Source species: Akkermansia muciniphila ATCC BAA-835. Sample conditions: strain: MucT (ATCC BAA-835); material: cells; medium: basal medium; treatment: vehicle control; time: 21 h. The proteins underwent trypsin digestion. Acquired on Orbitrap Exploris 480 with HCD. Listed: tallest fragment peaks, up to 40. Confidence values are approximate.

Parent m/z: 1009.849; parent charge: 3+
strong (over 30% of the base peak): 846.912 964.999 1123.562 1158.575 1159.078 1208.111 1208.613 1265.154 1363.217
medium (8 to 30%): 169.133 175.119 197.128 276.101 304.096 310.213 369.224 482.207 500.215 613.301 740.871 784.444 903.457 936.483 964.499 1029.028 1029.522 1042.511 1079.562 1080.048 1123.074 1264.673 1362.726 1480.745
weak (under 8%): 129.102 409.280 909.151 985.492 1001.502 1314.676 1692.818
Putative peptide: EC(pam)PVIVASTEGGMDIEEVAATRPEAIIR, probability 0.40
Neutral mass: 3026.525 Da
Interpreted peaks: 1159.078 = y22^2 iso1 | 1158.575 = y22^2 | 1208.111 = y23^2 | 964.999 = y18^2 iso1 | 1123.074 = y21^2 | 310.213 = int. PVI | 304.096 = b2 | 1029.522 = y19^2 iso1 | 964.499 = y18^2 | 482.207 = b4-H2O | 1264.673 = y24^2 | 500.215 = b4 | 784.444 = y14^2 | 613.301 = b5 | 1079.562 = y20^2 | 1362.726 = y26^2 | 276.101 = a2 | 1029.028 = y19^2 | 175.119 = y1 | 409.280 = int. PVIV